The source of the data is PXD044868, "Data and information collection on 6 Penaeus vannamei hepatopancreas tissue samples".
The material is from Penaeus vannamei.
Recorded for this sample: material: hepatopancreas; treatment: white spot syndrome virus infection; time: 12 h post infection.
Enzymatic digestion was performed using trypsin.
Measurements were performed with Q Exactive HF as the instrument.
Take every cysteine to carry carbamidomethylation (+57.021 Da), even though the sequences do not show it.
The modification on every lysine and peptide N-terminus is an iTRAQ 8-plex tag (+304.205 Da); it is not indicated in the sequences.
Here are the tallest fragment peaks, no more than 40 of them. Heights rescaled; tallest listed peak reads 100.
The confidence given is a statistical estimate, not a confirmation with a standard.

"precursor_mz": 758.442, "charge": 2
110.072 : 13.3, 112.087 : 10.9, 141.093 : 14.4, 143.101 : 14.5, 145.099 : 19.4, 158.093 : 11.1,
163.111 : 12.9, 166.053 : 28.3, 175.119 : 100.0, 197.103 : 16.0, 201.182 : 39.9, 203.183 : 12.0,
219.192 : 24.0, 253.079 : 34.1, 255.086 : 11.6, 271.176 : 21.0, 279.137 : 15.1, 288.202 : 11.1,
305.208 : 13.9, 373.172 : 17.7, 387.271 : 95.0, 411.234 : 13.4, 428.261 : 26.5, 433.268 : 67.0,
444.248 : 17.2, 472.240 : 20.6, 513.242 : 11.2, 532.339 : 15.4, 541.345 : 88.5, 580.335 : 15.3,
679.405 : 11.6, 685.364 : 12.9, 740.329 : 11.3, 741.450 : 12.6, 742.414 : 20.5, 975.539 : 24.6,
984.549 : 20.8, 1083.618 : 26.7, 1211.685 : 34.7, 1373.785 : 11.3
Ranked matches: {"QVTINDLPVGR": "confident"}
Mods: only the fixed ones; Formula: C59[13C]7H114N19[15N]O20; Share of listed intensity explained: 43%; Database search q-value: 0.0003; Source protein: thioredoxin-dependent peroxiredoxin (C7M84_012084, D0FH89); Protein's organism: Penaeus vannamei
Marked peaks: 112.087 imm(R-17), 158.093 y1-17, 175.119 y1, 271.176 y5^2+, 411.234 y4-17, 428.261 y4, 433.268 b1, 532.339 b2, 541.345 y5, 975.539 b6, 984.549 y9, 1083.618 y10